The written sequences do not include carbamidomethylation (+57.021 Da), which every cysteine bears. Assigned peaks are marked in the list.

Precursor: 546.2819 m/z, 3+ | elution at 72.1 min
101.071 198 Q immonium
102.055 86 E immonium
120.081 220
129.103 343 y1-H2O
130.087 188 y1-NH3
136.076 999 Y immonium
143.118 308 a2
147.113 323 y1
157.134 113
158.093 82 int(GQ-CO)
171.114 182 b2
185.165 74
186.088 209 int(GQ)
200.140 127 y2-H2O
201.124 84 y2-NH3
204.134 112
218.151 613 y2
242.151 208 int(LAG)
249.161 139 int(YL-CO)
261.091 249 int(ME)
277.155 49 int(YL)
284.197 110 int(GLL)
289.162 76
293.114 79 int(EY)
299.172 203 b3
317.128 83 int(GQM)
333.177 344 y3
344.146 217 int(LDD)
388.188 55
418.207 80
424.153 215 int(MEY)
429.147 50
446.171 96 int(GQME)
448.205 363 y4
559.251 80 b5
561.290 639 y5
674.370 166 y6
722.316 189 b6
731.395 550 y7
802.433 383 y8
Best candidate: IGQMEYLAGLLDDAK
How sure: firm, 99%
Mods: none; Formula: C72H117N17O24S; Intensity explained: 91%; Observed mass: 1635.824 Da; Order taken from the database: I1-G2, M4-E5

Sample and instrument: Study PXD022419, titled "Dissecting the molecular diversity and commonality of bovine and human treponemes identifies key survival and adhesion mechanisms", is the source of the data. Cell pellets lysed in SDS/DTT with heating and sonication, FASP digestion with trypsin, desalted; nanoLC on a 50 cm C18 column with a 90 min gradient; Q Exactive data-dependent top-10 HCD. Conditions of this sample: material: cell pellet. Digestion enzyme: trypsin. Mass spectrometer used: Q Exactive.